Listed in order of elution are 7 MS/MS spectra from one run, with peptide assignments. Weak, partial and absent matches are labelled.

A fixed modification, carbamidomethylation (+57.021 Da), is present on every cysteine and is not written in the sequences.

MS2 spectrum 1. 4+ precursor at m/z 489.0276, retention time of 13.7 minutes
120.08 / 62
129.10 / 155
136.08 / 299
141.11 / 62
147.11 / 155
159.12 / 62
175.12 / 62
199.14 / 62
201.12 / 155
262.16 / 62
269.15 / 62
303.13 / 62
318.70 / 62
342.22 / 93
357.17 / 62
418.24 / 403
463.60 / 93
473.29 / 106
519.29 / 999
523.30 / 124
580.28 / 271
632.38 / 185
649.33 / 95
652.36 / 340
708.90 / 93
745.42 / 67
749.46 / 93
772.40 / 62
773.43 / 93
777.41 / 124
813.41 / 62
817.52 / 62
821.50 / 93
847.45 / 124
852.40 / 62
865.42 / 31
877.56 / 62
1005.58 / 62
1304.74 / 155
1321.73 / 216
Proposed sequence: GKVTHLIAGAGTGGTITGVSR
Confidence in the match: good, 90%
Molecular formula: C83H145N27O27; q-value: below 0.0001; Measured neutral mass: 1952.081 Da; Order taken from the database: G1-H5, A8-G11, G13-T15, G18-S20
Annotation:
ion	m/z
y1	175.12
int(VT)	201.12
b5²⁺	262.16
b6²⁺	318.70
y4	418.24
y5	519.29
b5	523.30
y6	632.38
b15-H2O²⁺	652.36
b16-H2O²⁺	708.90
b7	749.46
y8-NH3	773.43
y9	847.45
b11	1005.58
b15	1321.73

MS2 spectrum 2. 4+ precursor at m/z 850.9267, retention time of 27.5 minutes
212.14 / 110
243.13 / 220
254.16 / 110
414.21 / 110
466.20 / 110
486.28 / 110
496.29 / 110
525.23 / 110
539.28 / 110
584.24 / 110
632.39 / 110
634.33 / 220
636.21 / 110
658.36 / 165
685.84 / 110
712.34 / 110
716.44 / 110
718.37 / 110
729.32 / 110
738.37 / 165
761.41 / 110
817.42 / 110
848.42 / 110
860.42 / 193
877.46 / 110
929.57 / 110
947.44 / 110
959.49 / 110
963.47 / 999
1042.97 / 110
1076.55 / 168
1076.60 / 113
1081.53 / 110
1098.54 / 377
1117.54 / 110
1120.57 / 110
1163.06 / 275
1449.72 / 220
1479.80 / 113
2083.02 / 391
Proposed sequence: KDQYVPEVSALDLSHTNGQLELDSESADLVK
Confidence in the match: good, 90%
Molecular formula: C146H234N38O55; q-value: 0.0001; Measured neutral mass: 3399.678 Da; Order taken from the database: K1-V5, P6-E7, S9-A10, L11-Q19, E25-K31
Annotation:
ion	m/z
b5	634.33
y7	761.41
y8	848.42
b7	860.42
b8	959.49
y9	963.47
y10	1076.55
b20²⁺	1098.54
b10	1117.54
b21²⁺	1163.06
b19	2083.02

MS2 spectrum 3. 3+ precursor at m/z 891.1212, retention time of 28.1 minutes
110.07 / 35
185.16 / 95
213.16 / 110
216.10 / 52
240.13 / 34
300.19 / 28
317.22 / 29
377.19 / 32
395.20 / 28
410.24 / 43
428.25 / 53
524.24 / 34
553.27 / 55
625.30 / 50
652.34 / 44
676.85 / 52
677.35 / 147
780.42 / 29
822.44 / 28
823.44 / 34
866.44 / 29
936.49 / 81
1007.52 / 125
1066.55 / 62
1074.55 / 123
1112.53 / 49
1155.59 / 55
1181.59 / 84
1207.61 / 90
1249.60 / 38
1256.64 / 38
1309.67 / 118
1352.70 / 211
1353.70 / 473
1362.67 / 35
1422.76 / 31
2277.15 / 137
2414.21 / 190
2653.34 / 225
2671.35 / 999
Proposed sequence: EKHEGGFDLVHIKDSLENTFVTR
Confidence in the match: good, 90%
Molecular formula: C118H183N33O38; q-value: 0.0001; Measured neutral mass: 2670.342 Da; Order taken from the database: E1-K2, G5-V10, S15-L16, E17-R23
Annotation:
ion	m/z
immonium H	110.07
b2-H2O	240.13
b3-H2O	377.19
b3	395.20
b4	524.24
b11²⁺	625.30
y13²⁺	780.42
y7	866.44
y9	1066.55
y19²⁺	1074.55
b10	1112.53
y10	1181.59
y21²⁺	1207.61
b11	1249.60
y11	1309.67
b12	1362.67
y12	1422.76
y20	2277.15
y21	2414.21
p	2671.35
Apparently also in the isolation window: LVSQPTFANGLVSGFSR, 2+, precursor 890.47. Ions: b2 213.16, b4 428.25, y5 553.27, y6 652.34, y9 936.49, y13 1352.70

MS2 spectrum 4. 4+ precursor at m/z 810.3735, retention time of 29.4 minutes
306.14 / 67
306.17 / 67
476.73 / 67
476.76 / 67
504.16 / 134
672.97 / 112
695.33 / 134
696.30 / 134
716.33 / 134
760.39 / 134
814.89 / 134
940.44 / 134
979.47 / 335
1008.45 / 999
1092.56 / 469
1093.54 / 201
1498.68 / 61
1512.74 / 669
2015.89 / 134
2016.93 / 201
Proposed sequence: GEGHWEILGIMPCMDPPRDDTAATVNEAR
Confidence in the match: tentative, 60%
Close rivals: other - tentative, 40%
Measured neutral mass: 3237.465 Da
Annotation:
ion	m/z
y7	760.39
b9	979.47
y18²⁺	1008.45
b10	1092.56
y14	1512.74
y18	2015.89

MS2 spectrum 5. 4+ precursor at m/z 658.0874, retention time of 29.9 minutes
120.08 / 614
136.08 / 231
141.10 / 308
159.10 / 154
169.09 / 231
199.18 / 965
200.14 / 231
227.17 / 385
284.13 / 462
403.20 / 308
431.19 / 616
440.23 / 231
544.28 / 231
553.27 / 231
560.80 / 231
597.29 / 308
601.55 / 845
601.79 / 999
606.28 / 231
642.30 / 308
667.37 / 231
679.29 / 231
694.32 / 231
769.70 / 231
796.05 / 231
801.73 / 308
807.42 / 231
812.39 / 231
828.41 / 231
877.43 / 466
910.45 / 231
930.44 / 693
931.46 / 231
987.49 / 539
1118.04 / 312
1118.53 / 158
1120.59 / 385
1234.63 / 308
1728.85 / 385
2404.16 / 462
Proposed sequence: LIPADFIMAAQSHNPIENNLHQR
Confidence in the match: good, 90%
Molecular formula: C115H181N35O34S; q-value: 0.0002; Measured neutral mass: 2628.320 Da; Order taken from the database: P3-A4, D5-I7, A10-H13, P15-I16, E17-N18, N19-L20, H21-R23
Annotation:
ion	m/z
immonium F	120.08
a2	199.18
b2	227.17
int(PAD)	284.13
int(PADF)	431.19
y3	440.23
y14³⁺	553.27
y9²⁺	560.80
y21⁴⁺	601.55
y21⁴⁺ M+1	601.79
y5	667.37
y21³⁺	801.73
y7	910.45
y16²⁺	930.44
y19²⁺	1118.04
y9	1120.59
y10	1234.63
y15	1728.85

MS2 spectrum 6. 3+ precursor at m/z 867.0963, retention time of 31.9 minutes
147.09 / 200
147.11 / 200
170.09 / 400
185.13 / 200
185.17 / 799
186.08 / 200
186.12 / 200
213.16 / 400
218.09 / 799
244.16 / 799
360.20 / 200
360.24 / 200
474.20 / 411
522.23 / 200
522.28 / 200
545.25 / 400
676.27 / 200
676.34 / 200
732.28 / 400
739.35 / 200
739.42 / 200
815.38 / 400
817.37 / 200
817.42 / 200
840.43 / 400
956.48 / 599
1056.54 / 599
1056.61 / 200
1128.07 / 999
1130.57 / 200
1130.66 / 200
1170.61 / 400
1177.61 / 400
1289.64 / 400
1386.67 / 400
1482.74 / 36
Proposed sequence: NMVEAAAVRDLSEASVYSEYAVPK
Confidence in the match: good, 90%
Molecular formula: C113H179N29O39S; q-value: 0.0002; Measured neutral mass: 2598.267 Da; Order taken from the database: N1-M2, A6-L11, S12-E13, A14-V16, Y17-V22, P23-K24
Annotation:
ion	m/z
a2	218.09
y2	244.16
b4	474.20
b5	545.25
y8	956.48
y21²⁺	1128.07
b11	1170.61
y22²⁺	1177.61
b13	1386.67

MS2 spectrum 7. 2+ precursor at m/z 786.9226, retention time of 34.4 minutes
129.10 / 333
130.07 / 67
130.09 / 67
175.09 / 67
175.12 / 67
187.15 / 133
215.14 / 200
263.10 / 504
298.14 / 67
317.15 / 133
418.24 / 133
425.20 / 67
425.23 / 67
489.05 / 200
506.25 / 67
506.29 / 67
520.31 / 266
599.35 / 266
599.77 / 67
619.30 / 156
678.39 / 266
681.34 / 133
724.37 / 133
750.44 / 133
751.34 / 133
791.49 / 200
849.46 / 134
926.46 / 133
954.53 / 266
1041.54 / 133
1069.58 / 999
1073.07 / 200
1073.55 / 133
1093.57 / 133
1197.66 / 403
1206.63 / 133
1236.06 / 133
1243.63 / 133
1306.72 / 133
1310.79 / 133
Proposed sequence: DFLKDYIFLSVGR
Confidence in the match: firm, 99%
Molecular formula: C75H113N17O20; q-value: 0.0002; Measured neutral mass: 1571.831 Da; Order taken from the database: D1-F2, F8-L9, S10-G12
Annotation:
ion	m/z
y1	175.12
b2	263.10
y4	418.24
b5	619.30
y6	678.39
y7	791.49
y8	954.53
y9	1069.58
y10	1197.66

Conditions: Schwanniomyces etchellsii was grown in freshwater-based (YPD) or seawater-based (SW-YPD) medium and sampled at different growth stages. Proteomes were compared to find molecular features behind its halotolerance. The sample: organism: Schwanniomyces etchellsii; strain: CECT 11406; material: yeast cells. The digestion used trypsin. Acquired on TripleTOF 6600+.